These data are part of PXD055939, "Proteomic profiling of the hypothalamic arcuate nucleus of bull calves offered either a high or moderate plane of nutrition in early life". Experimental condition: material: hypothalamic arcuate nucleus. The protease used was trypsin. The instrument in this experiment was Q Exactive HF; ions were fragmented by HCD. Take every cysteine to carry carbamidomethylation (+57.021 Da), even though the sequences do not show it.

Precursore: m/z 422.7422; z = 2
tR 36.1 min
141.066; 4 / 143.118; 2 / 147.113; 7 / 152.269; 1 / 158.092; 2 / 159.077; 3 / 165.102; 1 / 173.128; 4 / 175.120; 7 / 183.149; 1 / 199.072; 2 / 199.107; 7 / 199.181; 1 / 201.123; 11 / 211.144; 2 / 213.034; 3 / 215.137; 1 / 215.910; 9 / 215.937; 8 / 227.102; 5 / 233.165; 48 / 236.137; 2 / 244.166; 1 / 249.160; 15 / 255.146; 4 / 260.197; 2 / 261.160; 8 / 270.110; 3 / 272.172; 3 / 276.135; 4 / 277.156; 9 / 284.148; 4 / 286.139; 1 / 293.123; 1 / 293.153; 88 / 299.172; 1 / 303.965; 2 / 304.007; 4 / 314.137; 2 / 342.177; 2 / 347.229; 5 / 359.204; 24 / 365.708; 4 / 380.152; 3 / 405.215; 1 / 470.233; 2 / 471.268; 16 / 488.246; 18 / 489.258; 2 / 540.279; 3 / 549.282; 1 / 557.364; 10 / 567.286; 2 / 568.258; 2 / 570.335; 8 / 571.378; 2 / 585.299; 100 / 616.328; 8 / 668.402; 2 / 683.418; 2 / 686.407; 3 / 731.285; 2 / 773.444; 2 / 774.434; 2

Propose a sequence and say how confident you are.
ASEPISLK
P(correct): 0.99

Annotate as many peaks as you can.
b2-H2O: 141.066
y1: 147.113
b2: 159.077
y2: 260.197
b3-H2O: 270.110
int(SEP): 314.137
y3: 347.229
y5: 557.364
y6-H2O: 668.402
y6: 686.407
y7: 773.444

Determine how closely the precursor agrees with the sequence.
Using the theoretical m/z of 422.7424, one obtains an error of -0.4 ppm.

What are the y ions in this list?
y1, y2, y3, y5, y6 and y7.

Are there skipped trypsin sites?
Count: 0.

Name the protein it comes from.
LIM domain 7 (LMO7, A0A3Q1M7E1), residues 1300 to 1307.